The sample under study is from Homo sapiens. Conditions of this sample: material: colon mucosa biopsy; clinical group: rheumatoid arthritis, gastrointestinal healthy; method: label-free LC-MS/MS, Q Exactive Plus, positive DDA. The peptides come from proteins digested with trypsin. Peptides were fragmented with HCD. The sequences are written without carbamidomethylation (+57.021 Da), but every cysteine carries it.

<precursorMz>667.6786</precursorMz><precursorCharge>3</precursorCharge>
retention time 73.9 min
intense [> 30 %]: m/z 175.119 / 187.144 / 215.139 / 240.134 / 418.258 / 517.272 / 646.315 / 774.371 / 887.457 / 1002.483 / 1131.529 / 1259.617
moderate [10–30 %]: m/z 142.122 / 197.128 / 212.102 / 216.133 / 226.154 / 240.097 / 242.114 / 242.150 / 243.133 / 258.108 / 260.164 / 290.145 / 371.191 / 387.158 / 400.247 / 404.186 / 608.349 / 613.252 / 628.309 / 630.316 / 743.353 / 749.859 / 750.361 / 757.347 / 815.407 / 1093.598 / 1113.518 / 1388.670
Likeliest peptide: ITR(cit)LQEKEDLQELNDR
Estimated probability: 90%
Alternative assignments: none
Elemental formula: C83H141N25O32
Monoisotopic mass: 2000.0174 Da
Mass error: -1.7 ppm
Explained intensity: 72%
Backbone bonds with an ion: 13 of 15
Precursor neutral mass: 2000.014 Da
Fragment ions:
| m/z | ion |
|---|---|
| 175.119 | y1 |
| 187.144 | a2 |
| 197.128 | b2-H2O |
| 215.139 | b2 |
| 240.097 | int. QE-H2O |
| 242.150 | int. LQ |
| 243.133 | int. EL |
| 258.108 | int. QE |
| 290.145 | y2 |
| 371.191 | int. LQE |
| 387.158 | y3-NH3 |
| 404.186 | y3 |
| 517.272 | y4 |
| 628.309 | y5-H2O |
| 630.316 | y10^2 |
| 646.315 | y5 |
| 749.859 | y12-H2O^2 |
| 750.361 | y12-H2O^2 M+1 |
| 757.347 | y6-NH3 |
| 774.371 | y6 |
| 815.407 | y13^2 |
| 887.457 | y7 |
| 1002.483 | y8 |
| 1113.518 | y9-H2O |
| 1131.529 | y9 |
| 1259.617 | y10 |
| 1388.670 | y11 |